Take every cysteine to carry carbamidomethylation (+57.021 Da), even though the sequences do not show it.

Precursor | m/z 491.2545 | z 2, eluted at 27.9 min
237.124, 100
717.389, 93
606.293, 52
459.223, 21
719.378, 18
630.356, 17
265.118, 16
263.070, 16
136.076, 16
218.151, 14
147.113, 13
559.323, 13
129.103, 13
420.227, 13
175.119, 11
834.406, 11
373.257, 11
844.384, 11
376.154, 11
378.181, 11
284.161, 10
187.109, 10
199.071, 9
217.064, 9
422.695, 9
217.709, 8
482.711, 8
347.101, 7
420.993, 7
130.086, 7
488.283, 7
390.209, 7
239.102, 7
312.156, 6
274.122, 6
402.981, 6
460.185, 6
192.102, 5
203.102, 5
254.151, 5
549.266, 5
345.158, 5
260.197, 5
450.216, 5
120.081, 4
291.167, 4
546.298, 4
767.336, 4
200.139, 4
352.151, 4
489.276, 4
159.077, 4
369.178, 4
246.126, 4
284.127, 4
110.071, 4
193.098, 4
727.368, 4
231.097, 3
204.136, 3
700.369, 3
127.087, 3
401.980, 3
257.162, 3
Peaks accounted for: 175.119 (y1 +R) | 373.257 (y3 +VV) | 488.283 (y4 +D) | 559.323 (y5 +A) | 630.356 (y6 +A) | 717.389 (y7 +S) | 265.118 (b2 +TY) | 352.151 (b3 +S) | 257.162 (y2-NH3) | 700.369 (y7-NH3) | 237.124 (a2) | 159.077 (int SA) | 136.076 (imm(Y))
Best match: TYSAADVVR [99%]
Calculated mass: 980.4927 Da
Mass error: +1.8 ppm
Explained intensity: 42%
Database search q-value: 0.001
Measured neutral mass: 980.494 Da
Order not fixed by the main ion series: T1-Y2
Probable second peptide in the scan: M(ox)DLGECLK, 2+, precursor 491.23. Ions: 147.113 (y1) | 260.197 (y2) | 263.070 (b2) | 376.154 (b3) | 420.227 (y3) | 606.293 (y5) | 719.378 (y6) | 834.406 (y7)

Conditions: Proteolysis was carried out with trypsin. Fragmentation by HCD; spectra measured on Q Exactive.